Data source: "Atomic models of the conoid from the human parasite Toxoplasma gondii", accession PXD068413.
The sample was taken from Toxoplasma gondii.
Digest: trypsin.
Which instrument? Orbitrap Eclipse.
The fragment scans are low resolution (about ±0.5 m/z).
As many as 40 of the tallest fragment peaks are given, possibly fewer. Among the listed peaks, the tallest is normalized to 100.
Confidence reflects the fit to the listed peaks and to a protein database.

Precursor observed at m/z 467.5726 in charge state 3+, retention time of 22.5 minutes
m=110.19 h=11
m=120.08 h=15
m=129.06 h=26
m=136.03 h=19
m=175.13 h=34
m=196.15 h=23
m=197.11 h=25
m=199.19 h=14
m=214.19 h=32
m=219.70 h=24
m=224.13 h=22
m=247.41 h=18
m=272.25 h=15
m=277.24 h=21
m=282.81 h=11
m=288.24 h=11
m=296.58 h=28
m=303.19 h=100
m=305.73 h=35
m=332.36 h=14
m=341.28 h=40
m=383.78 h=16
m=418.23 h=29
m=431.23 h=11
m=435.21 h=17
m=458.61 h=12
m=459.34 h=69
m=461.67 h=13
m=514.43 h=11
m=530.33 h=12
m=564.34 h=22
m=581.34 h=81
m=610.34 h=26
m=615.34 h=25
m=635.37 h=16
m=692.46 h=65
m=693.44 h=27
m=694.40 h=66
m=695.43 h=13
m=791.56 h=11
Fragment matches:
- y1 +R, 175.13
- y2 +L, 288.24
- y3 +F, 435.21
- y4 +E, 564.34
- y4^2, 282.81
- y5 +A, 635.37
- y6 +G, 692.46
- y7 +V, 791.56
- b2 +GR, 214.19
- b5^2 +DHS, 277.24
- b6 +G, 610.34
- b6^2, 305.73
- b8^2 +VG, 383.78
- y3-17, 418.23
- b2-18, 196.15
- b2-17, 197.11
- p-18^3, 461.67
- imm(H), 110.19
- imm(F), 120.08
- y6 isotope, 693.44
Top candidate: GRDHSGVGAEFLR - confident, 99%
Mods: none | Elemental formula: C59H93N21O19 | Calculated monoisotopic mass: 1399.6957 Da | Mass error: +0.2 ppm | Matched intensity: 43% | Source protein: Myosin J (TGME49_257470, A0A125YHI7) | Taxon: Toxoplasma gondii | Measured neutral mass: 1399.696 Da | Order taken from the database: G1-R2, D3-S5